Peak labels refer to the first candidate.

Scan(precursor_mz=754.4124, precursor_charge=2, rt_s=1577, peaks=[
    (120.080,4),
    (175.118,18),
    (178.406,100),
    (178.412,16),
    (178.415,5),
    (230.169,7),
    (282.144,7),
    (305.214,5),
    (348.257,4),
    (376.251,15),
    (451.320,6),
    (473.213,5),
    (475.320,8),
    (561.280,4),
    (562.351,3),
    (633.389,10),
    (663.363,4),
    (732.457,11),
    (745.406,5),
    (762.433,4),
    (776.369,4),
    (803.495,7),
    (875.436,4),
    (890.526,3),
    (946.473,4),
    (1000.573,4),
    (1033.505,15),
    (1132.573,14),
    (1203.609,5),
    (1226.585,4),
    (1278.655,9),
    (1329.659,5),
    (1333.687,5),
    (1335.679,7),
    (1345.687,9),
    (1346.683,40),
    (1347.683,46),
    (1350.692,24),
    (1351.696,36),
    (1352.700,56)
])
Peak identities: [(175.12, "y1"), (776.37, "y6"), (875.44, "y7"), (946.47, "y8"), (1033.51, "y9"), (1132.57, "y10"), (376.25, "b1"), (475.32, "b2"), (562.35, "b3"), (633.39, "b4"), (732.46, "b5"), (803.50, "b6"), (890.53, "b7"), (473.21, "y3-NH3"), (1000.57, "b8-H2O"), (348.26, "a1"), (745.41, "precursor-H2O^2+"), (305.21, "cleaved tag")]
Ranked matches:
1) [+304.2071]-AVSAVASQWER (0.99)
Mods: a TMTpro tag on the N-terminus; Calculated mass: 1506.8115 Da; Precursor error: -0.9 ppm; Intensity explained: 26%; Bonds covered: 8 of 10; Observed mass: 1506.810 Da

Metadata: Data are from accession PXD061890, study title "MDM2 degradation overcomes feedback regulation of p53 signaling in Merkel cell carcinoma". organism=Homo sapiens. Peptides were produced with trypsin as the protease. Acquisition: HCD on Orbitrap Fusion Lumos.